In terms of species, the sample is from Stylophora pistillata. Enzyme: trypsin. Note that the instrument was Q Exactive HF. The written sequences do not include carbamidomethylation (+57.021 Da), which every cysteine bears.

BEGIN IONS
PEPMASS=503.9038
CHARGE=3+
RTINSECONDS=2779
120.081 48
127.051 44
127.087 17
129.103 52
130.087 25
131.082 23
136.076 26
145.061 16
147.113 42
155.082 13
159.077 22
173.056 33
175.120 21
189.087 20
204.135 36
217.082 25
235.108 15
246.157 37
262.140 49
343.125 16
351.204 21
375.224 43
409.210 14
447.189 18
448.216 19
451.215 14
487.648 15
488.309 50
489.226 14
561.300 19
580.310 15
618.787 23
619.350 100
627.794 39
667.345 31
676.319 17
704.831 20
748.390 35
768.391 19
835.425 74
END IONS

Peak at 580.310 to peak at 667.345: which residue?
Delta = 87.035; match: serine (S) (residue mass 87.032).

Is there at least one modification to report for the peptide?
No, none.

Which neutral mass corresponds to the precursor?
Multiplying (m/z − 1.00728) by 3 gives a neutral mass of 1508.690 Da.

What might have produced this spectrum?
#1 TGPSFDHTSGTAFGK (confidence 99%)

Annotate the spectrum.
120.081,imm F
129.103,y1-H2O
130.087,y1-NH3
131.082,a2
147.113,y1
159.077,b2
204.135,y2
351.204,y3
447.189,int. PSFD
451.215,y13^3
580.310,y6
618.787,y12-H2O^2
627.794,y12^2
667.345,y7
676.319,y13^2
704.831,y14^2
768.391,y8